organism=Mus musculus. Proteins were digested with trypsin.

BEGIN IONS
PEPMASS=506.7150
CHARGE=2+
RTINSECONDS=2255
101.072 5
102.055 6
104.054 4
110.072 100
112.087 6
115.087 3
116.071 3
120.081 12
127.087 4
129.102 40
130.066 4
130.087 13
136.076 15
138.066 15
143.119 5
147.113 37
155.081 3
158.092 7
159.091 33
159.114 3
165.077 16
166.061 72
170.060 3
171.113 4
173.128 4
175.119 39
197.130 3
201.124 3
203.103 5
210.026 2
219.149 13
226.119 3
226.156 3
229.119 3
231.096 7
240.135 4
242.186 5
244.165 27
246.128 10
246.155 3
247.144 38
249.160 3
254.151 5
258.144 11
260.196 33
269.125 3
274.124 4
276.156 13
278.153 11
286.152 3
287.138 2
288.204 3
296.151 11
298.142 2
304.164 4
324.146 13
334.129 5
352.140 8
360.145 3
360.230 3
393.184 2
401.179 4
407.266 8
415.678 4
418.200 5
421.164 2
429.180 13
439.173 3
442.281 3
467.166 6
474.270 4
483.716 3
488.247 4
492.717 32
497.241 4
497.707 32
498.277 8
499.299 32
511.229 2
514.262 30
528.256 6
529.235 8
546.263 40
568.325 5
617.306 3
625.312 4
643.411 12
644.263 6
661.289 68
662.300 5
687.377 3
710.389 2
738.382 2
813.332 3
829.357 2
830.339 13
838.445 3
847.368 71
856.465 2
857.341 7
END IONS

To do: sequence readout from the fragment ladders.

The precursor at m/z 506.7150 with charge 2+ has a neutral mass of 1011.415 Da.

y ions read from the C-terminal end; the starting point is water plus a proton (19.018):
y1 175.119: +156.101 = R
y2 304.164: +129.045 = E
y3 418.200: +114.036 = N
y4 546.263: +128.063 = Q
y5 661.289: +115.026 = D
y6 847.368: +186.079 = W
Going from the last y ion to the whole peptide (MH+): 165.05 = H with the terminal +27.99

b ladder, read from the N-terminal end, beginning with a proton (1.007):
b1 166.061: +165.054 = H with the terminal +27.99
b2 352.140: +186.079 = W
b3 467.166: +115.026 = D

So the match is (fo)-HWDQNER, and its mass works out to 1011.416 Da.

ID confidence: high, 90%
Marked peaks: y1 at 175.119 | y2 at 304.164 | y3 at 418.200 | y4 at 546.263 | y5 at 661.289 | y6 at 847.368 | b1 at 166.061 | b2 at 352.140 | b3 at 467.166 | y1-NH3 at 158.092 | y2-H2O at 286.152 | y2-NH3 at 287.138 | y3-NH3 at 401.179 | y4-H2O at 528.256 | y4-NH3 at 529.235 | y5-NH3 at 644.263 | y6-H2O at 829.357 | y6-NH3 at 830.339 | y6-NH3++ at 415.678 | b2-H2O at 334.129 | a1 at 138.066 | a2 at 324.146 | a3 at 439.173 | prec-H2O++ at 497.707 | imm(Q) at 101.072 | imm(E) at 102.055 | imm(H) at 110.072 | imm(R-NH3) at 112.087 | imm(W) at 159.091